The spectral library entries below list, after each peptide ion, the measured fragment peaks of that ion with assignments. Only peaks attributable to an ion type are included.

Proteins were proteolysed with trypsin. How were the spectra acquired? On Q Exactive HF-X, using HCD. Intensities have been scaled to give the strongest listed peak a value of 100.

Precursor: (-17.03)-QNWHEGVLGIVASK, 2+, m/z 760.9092
mz: 102.057; intensity: 62; assignment: imm E
mz: 110.073; intensity: 59; assignment: imm H
mz: 129.104; intensity: 49; assignment: y1-H2O
mz: 130.088; intensity: 32; assignment: y1-NH3
mz: 147.115; intensity: 77; assignment: y1
mz: 159.094; intensity: 37; assignment: imm W
mz: 216.137; intensity: 24; assignment: y2-H2O
mz: 234.148; intensity: 97; assignment: y2
mz: 305.186; intensity: 93; assignment: y3
mz: 404.255; intensity: 54; assignment: y4
mz: 465.220; intensity: 100; assignment: b8-H2O²⁺
mz: 521.231; intensity: 50; assignment: a4
mz: 549.226; intensity: 58; assignment: b4
mz: 574.364; intensity: 30; assignment: y6
mz: 678.273; intensity: 58; assignment: b5
mz: 735.295; intensity: 21; assignment: b6
mz: 751.897; intensity: 49; assignment: parent-H2O²⁺
mz: 843.540; intensity: 61; assignment: y9
mz: 947.448; intensity: 31; assignment: b8
mz: 1004.472; intensity: 66; assignment: b9
mz: 1117.557; intensity: 64; assignment: b10
mz: 1216.628; intensity: 38; assignment: b11
mz: 1287.665; intensity: 27; assignment: b12
Assignment confidence: 0.99

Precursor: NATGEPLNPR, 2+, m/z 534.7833
mz: 102.057; intensity: 7; assignment: imm E
mz: 141.068; intensity: 16; assignment: internal TG-H2O
mz: 158.095; intensity: 54; assignment: a2
mz: 159.079; intensity: 9; assignment: internal TG
mz: 169.063; intensity: 7; assignment: b2-NH3
mz: 173.095; intensity: 4; assignment: internal AT
mz: 175.121; intensity: 5; assignment: y1
mz: 186.090; intensity: 36; assignment: b2
mz: 187.074; intensity: 5; assignment: internal GE
mz: 212.105; intensity: 3; assignment: internal NP
mz: 255.148; intensity: 3; assignment: y2-NH3
mz: 269.128; intensity: 7; assignment: b3-H2O
mz: 270.111; intensity: 10; assignment: b3-NH3
mz: 272.176; intensity: 17; assignment: y2
mz: 287.138; intensity: 9; assignment: b3
mz: 288.120; intensity: 7; assignment: internal TGE
mz: 298.683; intensity: 17; assignment: y5²⁺
mz: 325.192; intensity: 4; assignment: internal PLN
mz: 326.150; intensity: 4; assignment: b4-H2O
mz: 369.192; intensity: 3; assignment: y3-NH3
mz: 386.220; intensity: 4; assignment: y3
mz: 433.233; intensity: 4; assignment: y8-H2O²⁺
mz: 455.193; intensity: 3; assignment: b5-H2O
mz: 456.176; intensity: 2; assignment: b5-NH3
mz: 468.756; intensity: 2; assignment: y9-H2O²⁺
mz: 473.205; intensity: 3; assignment: b5
mz: 499.306; intensity: 3; assignment: y4
mz: 579.328; intensity: 2; assignment: y5-NH3
mz: 596.359; intensity: 100; assignment: y5
mz: 725.404; intensity: 9; assignment: y6
mz: 764.409; intensity: 2; assignment: y7-H2O
mz: 782.426; intensity: 60; assignment: y7
mz: 883.474; intensity: 62; assignment: y8
Assignment confidence: 0.99